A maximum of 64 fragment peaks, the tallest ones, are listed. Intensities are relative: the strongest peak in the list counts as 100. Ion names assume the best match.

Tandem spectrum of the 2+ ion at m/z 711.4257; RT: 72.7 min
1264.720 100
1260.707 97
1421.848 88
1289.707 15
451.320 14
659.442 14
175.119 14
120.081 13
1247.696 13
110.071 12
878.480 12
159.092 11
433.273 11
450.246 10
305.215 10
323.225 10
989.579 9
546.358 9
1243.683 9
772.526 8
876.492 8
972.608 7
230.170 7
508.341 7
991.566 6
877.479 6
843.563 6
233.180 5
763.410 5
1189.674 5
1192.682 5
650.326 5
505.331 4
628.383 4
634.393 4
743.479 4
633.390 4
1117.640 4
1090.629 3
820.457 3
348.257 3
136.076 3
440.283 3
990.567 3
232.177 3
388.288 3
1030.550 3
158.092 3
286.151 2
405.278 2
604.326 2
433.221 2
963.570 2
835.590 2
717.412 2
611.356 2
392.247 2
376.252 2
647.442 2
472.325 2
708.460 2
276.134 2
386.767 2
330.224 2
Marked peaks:
m/z 175.119: y(1)+
m/z 450.246: y(3)+
m/z 650.326: y(5)+
m/z 763.410: y(6)+
m/z 876.492: y(7)+
m/z 989.579: y(8)+
m/z 433.273: b(1)+
m/z 546.358: b(2)+
m/z 659.442: b(3)+
m/z 772.526: b(4)+
m/z 843.563: b(5)+
m/z 972.608: b(6)+
m/z 158.092: y(1)-NH3+
m/z 286.151: y(2)-NH3+
m/z 433.221: y(3)-NH3+
m/z 405.278: a(1)+
m/z 1421.848: precursor+
m/z 120.081: imm F
m/z 305.215: tag ion
Sequences that fit: {"(+304.21)-QILIAEFQR": 0.99}
Formula: C59[13C]7H109N15[15N]2O17
Error: +0.4 ppm
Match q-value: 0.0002
Protein match: Histone deacetylase 4 (Hdac4, Q99P99)
Residues: 86-94
Organism: Rattus norvegicus
Residues the ladder does not order: F7-Q8

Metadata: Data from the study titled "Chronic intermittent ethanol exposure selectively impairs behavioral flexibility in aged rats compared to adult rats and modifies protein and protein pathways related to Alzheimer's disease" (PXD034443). Biological source: Rattus norvegicus. Sample details: material: hippocampus; time: aged (70 weeks old at start); tmt mix: ethanol gavage and water gavage rats; fraction: 9. Protease: trypsin. Acquisition was done on Q Exactive HF.